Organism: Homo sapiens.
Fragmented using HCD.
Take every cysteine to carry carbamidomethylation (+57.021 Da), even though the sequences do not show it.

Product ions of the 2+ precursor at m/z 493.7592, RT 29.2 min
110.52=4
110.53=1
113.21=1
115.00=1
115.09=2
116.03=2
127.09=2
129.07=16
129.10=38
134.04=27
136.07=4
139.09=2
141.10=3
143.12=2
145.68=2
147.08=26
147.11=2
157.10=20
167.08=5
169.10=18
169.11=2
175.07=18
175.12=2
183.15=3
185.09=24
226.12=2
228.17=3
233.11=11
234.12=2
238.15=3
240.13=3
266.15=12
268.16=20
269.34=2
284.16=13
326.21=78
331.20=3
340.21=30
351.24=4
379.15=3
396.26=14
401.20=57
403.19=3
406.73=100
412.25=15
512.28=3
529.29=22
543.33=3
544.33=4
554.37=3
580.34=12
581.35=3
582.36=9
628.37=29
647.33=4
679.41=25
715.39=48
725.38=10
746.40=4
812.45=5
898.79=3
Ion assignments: {"134.04": "y1 +D", "233.11": "y2 +V", "401.20": "y4 +PA", "529.29": "y5 +K", "628.37": "y6 +V", "715.39": "y7 +S", "812.45": "y8 +P", "406.73": "y8 2+", "175.07": "b2 +SS", "116.03": "y1-H2O", "147.08": "a2", "141.10": "int. PA-CO", "157.10": "int. SP-CO", "167.08": "int. SP-H2O", "169.10": "int. PA", "185.09": "int. SP", "228.17": "int. VK", "266.15": "int. PSV-H2O", "268.16": "int. PAV", "284.16": "int. PSV", "396.26": "int. VKPA", "412.25": "int. PSVK", "580.34": "int. PSVKPA"}
Rank 1: SSPSVKPAVD
Posterior probability: 0.99
Other candidates: none close
Molecular formula: C42H71N11O16 | Theoretical neutral mass: 985.5080 Da | Error: -4.2 ppm | Bonds covered: 7 of 9 | Organism: Homo sapiens | Neutral mass: 985.504 Da | Stretches of unproven order: P7-A8